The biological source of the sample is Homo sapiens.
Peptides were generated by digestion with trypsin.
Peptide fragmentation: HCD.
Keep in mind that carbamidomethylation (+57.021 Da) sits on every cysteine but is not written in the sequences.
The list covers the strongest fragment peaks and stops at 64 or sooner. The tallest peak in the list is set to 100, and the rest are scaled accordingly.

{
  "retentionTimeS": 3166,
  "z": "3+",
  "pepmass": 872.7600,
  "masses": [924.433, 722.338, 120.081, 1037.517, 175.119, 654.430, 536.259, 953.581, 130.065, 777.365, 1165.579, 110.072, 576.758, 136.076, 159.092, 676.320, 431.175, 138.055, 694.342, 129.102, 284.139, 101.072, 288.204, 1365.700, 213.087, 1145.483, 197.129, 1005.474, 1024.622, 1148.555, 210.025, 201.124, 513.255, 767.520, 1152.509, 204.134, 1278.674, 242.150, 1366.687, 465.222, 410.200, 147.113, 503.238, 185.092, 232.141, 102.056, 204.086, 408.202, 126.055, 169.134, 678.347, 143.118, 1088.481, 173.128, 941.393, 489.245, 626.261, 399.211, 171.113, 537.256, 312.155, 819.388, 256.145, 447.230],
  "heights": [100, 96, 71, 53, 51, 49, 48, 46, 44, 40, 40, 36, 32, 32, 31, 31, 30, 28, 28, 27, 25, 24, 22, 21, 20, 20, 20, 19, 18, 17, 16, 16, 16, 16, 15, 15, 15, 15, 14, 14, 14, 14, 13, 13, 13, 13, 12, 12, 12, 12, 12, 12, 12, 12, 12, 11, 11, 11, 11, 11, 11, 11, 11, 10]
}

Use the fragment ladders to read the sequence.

A neutral mass of 2615.258 Da follows from the precursor at m/z 872.7600 with charge 3+.

Start at 19.018 (water plus a proton) and follow the y series from the C-terminus:
y1 175.119: +156.101 = R
y3 399.211: +224.092 = a gap that could be H + S
y4 513.255: +114.044 = N
y5 676.320: +163.065 = Y
y6 777.365: +101.045 = T
y7 924.433: +147.068 = F
y8 1037.517: +113.084 = L/I
y9 1165.579: +128.062 = Q
y10 1278.674: +113.095 = L/I
y11 1365.700: +87.026 = S
Delta (MH+ - last y): 1250.57 = a stretch of undetermined residues

Series: b; read from: N-terminus; start: a proton (1.007):
b ion 408.202: +407.195 = a stretch of undetermined residues
b ion 465.222: +57.020 = G
b ion 536.259: +71.037 = A
b ion 722.338: +186.079 = W
b ion 819.388: +97.050 = P
b ion 1005.474: +186.086 = W
b ion 1152.509: +147.035 = M(+15.99)

Given the precursor mass, the b ion at 1152.509 and the y ion at 1365.700 break bonds that are 99.06 apart: V

That gives <gap 407.195>GAWPWM(+15.99)VSLQLFTYN<gap 224.092>R; these steps do not settle the rest. Mass does not tell L from I, so L stands for either.

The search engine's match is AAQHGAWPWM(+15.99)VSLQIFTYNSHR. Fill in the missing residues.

The gap of 407.195 is AAQH, calculated 407.192.
The gap of 224.092 is SH, calculated 224.091.
Whole peptide: calculated 2615.249 Da, measured 2615.258.

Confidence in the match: almost certain
Labelled peaks: 924.433 (y7) | 722.338 (b7) | 120.081 (imm. F) | 1037.517 (y8) | 175.119 (y1) | 536.259 (b6) | 777.365 (y6) | 1165.579 (y9) | 110.072 (imm. H) | 576.758 (b10^2) | 136.076 (imm. Y) | 159.092 (imm. W) | 676.320 (y5) | 431.175 (PWM(+15.99) internal) | 694.342 (a7) | 284.139 (WP internal) | 101.072 (imm. Q) | 1365.700 (y11) | 1005.474 (b9) | 1148.555 (y9-NH3) | 201.124 (SL internal) | 513.255 (y4) | 1152.509 (b10) | 1278.674 (y10) | 242.150 (LQ internal) | 465.222 (b5) | 410.200 (b8^2) | 503.238 (b9^2) | 408.202 (b4) | 173.128 (SL-CO internal) | 399.211 (y3) | 819.388 (b8) | 256.145 (WP-CO internal) | 447.230 (M(+15.99)VSL internal)